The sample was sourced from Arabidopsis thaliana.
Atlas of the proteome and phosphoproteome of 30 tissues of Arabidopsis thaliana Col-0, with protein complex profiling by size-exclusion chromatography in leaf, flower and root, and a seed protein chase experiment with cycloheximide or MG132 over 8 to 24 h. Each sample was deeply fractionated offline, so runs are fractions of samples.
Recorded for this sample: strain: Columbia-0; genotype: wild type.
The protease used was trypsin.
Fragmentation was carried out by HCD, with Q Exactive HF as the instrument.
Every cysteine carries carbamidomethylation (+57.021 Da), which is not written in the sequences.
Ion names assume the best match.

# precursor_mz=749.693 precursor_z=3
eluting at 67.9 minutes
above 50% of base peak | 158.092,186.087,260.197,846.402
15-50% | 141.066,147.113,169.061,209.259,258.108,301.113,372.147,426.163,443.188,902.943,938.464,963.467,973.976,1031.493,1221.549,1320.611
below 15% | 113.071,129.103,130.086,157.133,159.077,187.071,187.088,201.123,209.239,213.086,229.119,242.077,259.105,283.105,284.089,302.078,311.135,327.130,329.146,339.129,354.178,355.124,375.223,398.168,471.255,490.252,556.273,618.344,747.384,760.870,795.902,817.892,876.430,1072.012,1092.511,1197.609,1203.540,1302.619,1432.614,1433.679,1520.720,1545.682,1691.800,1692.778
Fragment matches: 147.11 (y1 +K) | 260.20 (y2 +L) | 375.22 (y3 +D) | 490.25 (y4 +D) | 618.34 (y5 +K) | 747.38 (y6 +E) | 876.43 (y7 +E) | 963.47 (y8 +S) | 1092.51 (y9 +E) | 1221.55 (y10 +E) | 1320.61 (y11 +V) | 1520.72 (y13 +SL) | 760.87 (y13++) | 817.89 (y14++ +N) | 1691.80 (y15 +G) | 846.40 (y15++) | 902.94 (y16++ +I) | 938.46 (y17++ +A) | 973.98 (y18++ +A) | 1031.49 (y19++ +D) | 186.09 (b2 +NA) | 301.11 (b3 +D) | 372.15 (b4 +A) | 443.19 (b5 +A) | 556.27 (b6 +I) | 129.10 (y1-H2O) | 130.09 (y1-NH3) | 1203.54 (y10-H2O) | 1302.62 (y11-H2O) | 169.06 (b2-NH3) | 283.11 (b3-H2O) | 284.09 (b3-NH3) | 355.12 (b4-NH3) | 426.16 (b5-NH3) | 158.09 (a2) | 159.08 (int(AD-CO)) | 187.07 (int(AD)) | 201.12 (int(SL)) | 229.12 (int(VE)) | 258.11 (int(ADA)) | 259.11 (int(GNS)) | 329.15 (int(ADAA)) | 187.09 (b2 isotope)
Assignment: NADAAIGNSLVEESEEKDDLK
Est. probability: 0.99
Chemical formula: C92H151N25O40 | Cleavages seen: 18 of 20 | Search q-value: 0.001 | Neutral mass: 2246.057 Da | Specificity: one end was not made by the enzyme